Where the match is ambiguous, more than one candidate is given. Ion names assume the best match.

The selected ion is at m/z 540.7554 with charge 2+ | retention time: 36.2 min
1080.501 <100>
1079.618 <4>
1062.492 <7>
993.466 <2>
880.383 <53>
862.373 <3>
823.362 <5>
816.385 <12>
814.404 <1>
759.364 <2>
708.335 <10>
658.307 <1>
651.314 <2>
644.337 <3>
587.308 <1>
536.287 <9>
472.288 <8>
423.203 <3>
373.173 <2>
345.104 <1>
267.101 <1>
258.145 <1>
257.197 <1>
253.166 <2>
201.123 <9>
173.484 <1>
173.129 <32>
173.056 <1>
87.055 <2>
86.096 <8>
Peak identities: 1080.501: precursor, 880.383: y_8, 173.129: a_2, 816.385: y_8-CH4SO, 708.335: y_6, 536.287: y_4, 201.123: b_2, 472.288: y_4-CH4SO, 86.096: Imm-L/I, 823.362: y_7, 644.337: y_6-CH4SO, 423.203: y_3, 862.373: y_8-H2O, 373.173: b_4, 993.466: y_9, 759.364: y_7-CH4SO, 651.314: y_5, 658.307: b_7, 258.145: b_3, 267.101: y_2, 173.056: internal GD, 814.404: b_8, 345.104: internal GDGD
Ranked matches:
1) SLGDGDIRTM[Oxidation] | 99%
PTMs: oxidation on M10; Molecular formula: C42H73N13O18S; Precursor error: +4.2 ppm; Share of listed intensity explained: 94%; Bond coverage: 8 of 9; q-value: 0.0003; Protein: Condensin complex subunit 2 (NCAPH, Q15003); Organism: Homo sapiens; Precursor neutral mass: 1079.496 Da; Stretches of unproven order: T9-M10

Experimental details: The sample material stems from Homo sapiens. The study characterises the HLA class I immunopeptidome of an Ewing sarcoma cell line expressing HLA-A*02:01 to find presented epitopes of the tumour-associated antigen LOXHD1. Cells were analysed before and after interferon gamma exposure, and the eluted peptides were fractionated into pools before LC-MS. Sample conditions: run type: fraction series; strain: SK-N-MC expressing HLA-A*02:01; material: cells; health: Ewing sarcoma; treatment: untreated; extract: HLA class I peptides (bb7.2 immunoprecipitation); fraction: 6. There was no protease digestion in this experiment. Run on Orbitrap Fusion.